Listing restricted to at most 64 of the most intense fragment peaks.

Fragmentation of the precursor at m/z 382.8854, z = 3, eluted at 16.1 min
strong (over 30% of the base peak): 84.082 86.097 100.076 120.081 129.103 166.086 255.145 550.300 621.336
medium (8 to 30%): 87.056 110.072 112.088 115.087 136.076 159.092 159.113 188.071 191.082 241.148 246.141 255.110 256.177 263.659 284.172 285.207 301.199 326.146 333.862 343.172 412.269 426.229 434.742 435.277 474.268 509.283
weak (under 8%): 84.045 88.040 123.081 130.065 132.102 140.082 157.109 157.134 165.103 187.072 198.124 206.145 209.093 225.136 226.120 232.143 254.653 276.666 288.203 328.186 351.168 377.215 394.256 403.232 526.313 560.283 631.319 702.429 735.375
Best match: (fo)-VRKNADRLF
Posterior probability: 90%
Formula: C50H83N17O14
Mass error: +3.3 ppm
Intensity explained: 63%
Cleavages seen: 7 of 8
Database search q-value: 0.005
Species: Nitrospira moscoviensis
Order taken from the database: V1-R2
Annotated peaks: imm(K-17) at 84.082; imm(L/I) at 86.097; imm(N) at 87.056; imm(D) at 88.040; a1 at 100.076; imm(R-17) at 112.088; imm(F) at 120.081; y1 at 166.086; AD internal at 187.072; b3-17^2 at 198.124; b4-18^2 at 254.653; b4-17^2 at 255.145; a2 at 256.177; b4^2 at 263.659; b2 at 284.172; ADR internal at 343.172; b3-18 at 394.256; b3 at 412.269; b7-17^2 at 426.229; b7^2 at 434.742; y3 at 435.277; b4-17 at 509.283; b4 at 526.313; y4 at 550.300; y5 at 621.336; y6 at 735.375

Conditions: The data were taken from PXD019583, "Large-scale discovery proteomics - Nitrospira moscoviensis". The analysed material came from Nitrospira moscoviensis. Digestion protease: chymotrypsin. Spectra were acquired on Q Exactive.